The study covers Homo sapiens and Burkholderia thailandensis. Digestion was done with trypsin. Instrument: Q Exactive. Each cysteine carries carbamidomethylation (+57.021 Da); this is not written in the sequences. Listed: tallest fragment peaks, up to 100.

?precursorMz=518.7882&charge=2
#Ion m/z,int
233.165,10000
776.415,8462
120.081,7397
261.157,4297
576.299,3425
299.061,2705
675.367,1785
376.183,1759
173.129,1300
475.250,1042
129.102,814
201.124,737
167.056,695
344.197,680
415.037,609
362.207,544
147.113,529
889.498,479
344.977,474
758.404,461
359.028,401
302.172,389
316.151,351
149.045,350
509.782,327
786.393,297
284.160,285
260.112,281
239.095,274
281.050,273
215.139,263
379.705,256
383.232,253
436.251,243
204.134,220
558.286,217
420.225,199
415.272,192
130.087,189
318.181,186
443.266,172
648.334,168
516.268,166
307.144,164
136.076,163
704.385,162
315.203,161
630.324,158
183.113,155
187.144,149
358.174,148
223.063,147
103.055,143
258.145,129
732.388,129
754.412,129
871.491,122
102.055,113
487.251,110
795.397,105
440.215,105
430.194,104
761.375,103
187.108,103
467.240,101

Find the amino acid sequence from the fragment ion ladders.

Since the precursor at m/z 518.7882 has charge 2+, its neutral mass is 1035.562 Da.

y series | from C-terminus | start H2O + H+ (19.018):
y1 147.113: +128.095 = K
y2 204.134: +57.021 = G
y4 376.183: +172.049 = a gap that may be D + G (this step gives no order)
y5 475.250: +99.067 = V
y6 576.299: +101.049 = T
y7 675.367: +99.068 = V
y9 889.498: +214.131 = a gap that may be L/I + T (this step gives no order)
Last y -> MH+ (whole peptide): 147.07 = F

b series, reading in from the N-terminus, initial value a proton (1.007):
b2 261.157: +260.150 = a gap that may be F + L/I (this step gives no order)
b3 362.207: +101.050 = T
b? 776.415: +414.208 = residues not identified by this step
Last b ion to whole peptide (MH+, less water): 242.14 = a gap that may be E + L/I, or K + N (this step gives no order)

From b 261.157, y 889.498 and the neutral mass: 113.08 = L/I
From b 776.415, y 376.183 and the neutral mass: 115.02 = D
From b 776.415, y 204.134 and the neutral mass: 57.03 = G

The match is FITVTVDGGK (calculated mass 1035.560 Da). Caveat: nothing in these steps tells L from I.

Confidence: 0.99
Peak identities: 120.081 is imm(F), 129.102 is y1-H2O, 130.087 is y1-NH3, 147.113 is y1, 173.129 is int TV-CO, 183.113 is int TV-H2O, 187.108 is y2-NH3, 187.144 is int IT-CO, 201.124 is int TV, 204.134 is y2, 215.139 is int IT, 233.165 is a2, 261.157 is b2, 284.160 is int TVT-H2O, 302.172 is int TVT, 316.151 is int TVD, 344.197 is b3-H2O, 358.174 is y4-H2O, 362.207 is b3, 376.183 is y4, 379.705 is y8-H2O^2+, 436.251 is y9-H2O^2+, 443.266 is b4-H2O, 475.250 is y5, 509.782 is precursor-H2O^2+, 558.286 is y6-H2O, 576.299 is y6, 675.367 is y7, 758.404 is b7-H2O, 776.415 is b7, 871.491 is y9-H2O, 889.498 is y9